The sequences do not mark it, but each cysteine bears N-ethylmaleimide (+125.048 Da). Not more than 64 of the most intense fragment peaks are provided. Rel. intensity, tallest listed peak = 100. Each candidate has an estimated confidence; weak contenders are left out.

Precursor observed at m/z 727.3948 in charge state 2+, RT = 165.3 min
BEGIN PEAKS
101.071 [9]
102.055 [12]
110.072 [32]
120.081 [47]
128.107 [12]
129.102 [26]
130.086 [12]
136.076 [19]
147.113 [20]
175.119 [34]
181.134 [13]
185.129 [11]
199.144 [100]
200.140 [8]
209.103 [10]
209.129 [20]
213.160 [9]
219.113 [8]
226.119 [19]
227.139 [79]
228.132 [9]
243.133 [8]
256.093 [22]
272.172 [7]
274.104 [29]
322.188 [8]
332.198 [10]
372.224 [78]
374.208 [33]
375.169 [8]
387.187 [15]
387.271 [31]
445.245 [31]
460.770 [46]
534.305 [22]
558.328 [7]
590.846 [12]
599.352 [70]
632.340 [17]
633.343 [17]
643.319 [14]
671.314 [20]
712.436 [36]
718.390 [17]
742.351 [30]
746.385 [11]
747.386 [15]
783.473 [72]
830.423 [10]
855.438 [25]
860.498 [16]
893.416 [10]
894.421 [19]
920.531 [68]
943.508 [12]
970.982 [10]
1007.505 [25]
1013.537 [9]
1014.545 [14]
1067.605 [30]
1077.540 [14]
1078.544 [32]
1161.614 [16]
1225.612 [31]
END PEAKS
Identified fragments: [(175.119, "y1 +R"), (387.271, "y3 +LV"), (599.352, "y5 +PD"), (712.436, "y6 +I"), (783.473, "y7 +A"), (920.531, "y8 +H"), (460.770, "y8^2"), (1067.605, "y9 +F"), (534.305, "y9^2"), (590.846, "y10^2 +L"), (274.104, "b3 +GSE"), (387.187, "b4 +L"), (671.314, "b6 +FH"), (742.351, "b7 +A"), (855.438, "b8 +I"), (256.093, "b3-H2O"), (643.319, "a6"), (718.390, "precursor-H2O^2"), (185.129, "int. AI"), (209.103, "int. HA"), (213.160, "int. LV"), (243.133, "int. EL"), (322.188, "int. HAI"), (102.055, "E immonium"), (110.072, "H immonium"), (120.081, "F immonium")]
Suggested sequence: GSELFHAIPDLVR
Match confidence: 99%
Alternatives: nothing close
PTMs: none | Monoisotopic mass: 1452.7725 Da | Explained intensity: 48% | Source protein: C11.1, isoform A (c11.1, Q9W350) | Residues: 1168-1180

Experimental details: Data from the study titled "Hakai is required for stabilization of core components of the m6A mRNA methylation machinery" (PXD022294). The sample material stems from Drosophila melanogaster. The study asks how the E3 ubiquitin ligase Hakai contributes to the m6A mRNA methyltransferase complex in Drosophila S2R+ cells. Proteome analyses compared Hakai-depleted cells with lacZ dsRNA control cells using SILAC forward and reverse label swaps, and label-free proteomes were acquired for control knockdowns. Conditions of this sample: strain: S2R+; material: cells; genotype: control knockdown (lacZ dsRNA). For digestion, trypsin was used. For these measurements the instrument was Q Exactive Plus and fragmentation was done by HCD.